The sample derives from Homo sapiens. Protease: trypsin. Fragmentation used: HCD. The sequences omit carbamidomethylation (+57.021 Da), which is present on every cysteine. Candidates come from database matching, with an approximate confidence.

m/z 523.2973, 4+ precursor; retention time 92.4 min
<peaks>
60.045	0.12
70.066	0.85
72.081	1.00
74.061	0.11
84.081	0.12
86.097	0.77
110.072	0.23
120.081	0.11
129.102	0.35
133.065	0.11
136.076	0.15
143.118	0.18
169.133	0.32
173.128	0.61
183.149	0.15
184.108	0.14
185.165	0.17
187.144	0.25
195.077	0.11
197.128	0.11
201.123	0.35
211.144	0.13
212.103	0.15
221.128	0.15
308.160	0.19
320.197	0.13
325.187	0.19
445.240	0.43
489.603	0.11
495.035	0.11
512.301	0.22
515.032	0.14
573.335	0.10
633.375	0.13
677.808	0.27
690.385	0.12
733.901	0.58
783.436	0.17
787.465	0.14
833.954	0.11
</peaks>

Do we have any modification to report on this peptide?
Negative.

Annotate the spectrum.
74.061: y1^2+
445.240: y4
573.335: y5
787.465: y7
512.301: y9^2+
690.385: y12^2+
733.901: y13^2+
489.603: y13^3+
783.436: y14^2+
833.954: y15^2+
212.103: b2
325.187: b3
129.102: y1-H2O
195.077: b2-NH3
308.160: b3-NH3
184.108: a2
173.128: int VT-CO
183.149: int PL-CO
201.123: int VT
211.144: int PL
60.045: imm. S
70.066: imm. P
72.081: imm. V
84.081: imm. K-NH3
86.097: imm. L/I
110.072: imm. H

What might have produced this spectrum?
NPLVTVSDLQHVTLKPNSK
Certainty: secure

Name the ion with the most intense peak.
m/z 72.081: imm. V, the immonium ion of valine.

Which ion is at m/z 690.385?
It is y12^2+ at m/z 690.385: the last 12 residues (DLQHVTLKPNSK), charge 2+.